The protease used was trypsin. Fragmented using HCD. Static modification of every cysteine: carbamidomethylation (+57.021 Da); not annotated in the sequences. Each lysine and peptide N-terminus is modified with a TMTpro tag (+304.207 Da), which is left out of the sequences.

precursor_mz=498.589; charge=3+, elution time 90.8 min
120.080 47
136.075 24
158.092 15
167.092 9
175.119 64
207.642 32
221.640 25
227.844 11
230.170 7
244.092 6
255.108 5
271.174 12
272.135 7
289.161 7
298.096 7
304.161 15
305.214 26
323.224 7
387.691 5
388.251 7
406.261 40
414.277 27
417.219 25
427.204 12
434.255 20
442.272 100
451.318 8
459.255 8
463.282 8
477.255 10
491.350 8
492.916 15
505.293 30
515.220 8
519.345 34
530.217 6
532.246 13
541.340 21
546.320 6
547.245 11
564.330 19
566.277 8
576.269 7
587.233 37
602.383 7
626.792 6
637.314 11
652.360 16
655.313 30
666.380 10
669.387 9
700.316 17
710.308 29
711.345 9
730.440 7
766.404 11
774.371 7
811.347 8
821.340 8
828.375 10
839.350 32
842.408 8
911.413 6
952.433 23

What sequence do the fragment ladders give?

The neutral mass of the precursor (m/z 498.589, 3+) is 1492.745 Da.

y ions in order from the C-terminus, measured from water plus a proton (19.018):
y1 175.119: +156.101 = R
y3 427.204: +252.085 = possibly D + H (order not shown)
y4 587.233: +160.029 = C(+57.02)
y5 700.316: +113.083 = L/I
y6 828.375: +128.059 = Q
From the final y ion to the full peptide (MH+): 665.38 = an unassigned stretch

b ions in order from the N-terminus, measured from a proton (1.007):
b1 406.261: +405.254 = T with the terminal +304.21
b2 519.345: +113.084 = L/I
b3 666.380: +147.035 = M(+15.99)

Putting the steps together: TLM[+15.9949]QLC<252.085>R. This is not a full sequence. Each L may be isoleucine.

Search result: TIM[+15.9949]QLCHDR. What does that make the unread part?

- HD: calculated 252.086, observed 252.085
Total: 1492.745 Da calculated, 1492.745 Da from the precursor.

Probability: 99%
Peak identities: 175.119 y(1) | 427.204 y(3) | 587.233 y(4) | 700.316 y(5) | 828.375 y(6) | 406.261 b(1) | 519.345 b(2) | 666.380 b(3) | 158.092 y(1)-NH3 | 272.135 y(2)-H2O | 811.347 y(6)-NH3 | 911.413 y(7)-CH4SO | 602.383 b(3)-CH4SO | 730.440 b(4)-CH4SO | 491.350 a(2) | 477.255 parent-CH4SO^3+ | 492.916 parent-NH3^3+ | 305.214 tag ion
Another precursor seems to contribute: HVLEYNEER [z=3] - 304.161 y(2) | 541.340 b(2) | 547.245 y(4) | 710.308 y(5) | 839.350 y(6) | 952.433 y(7)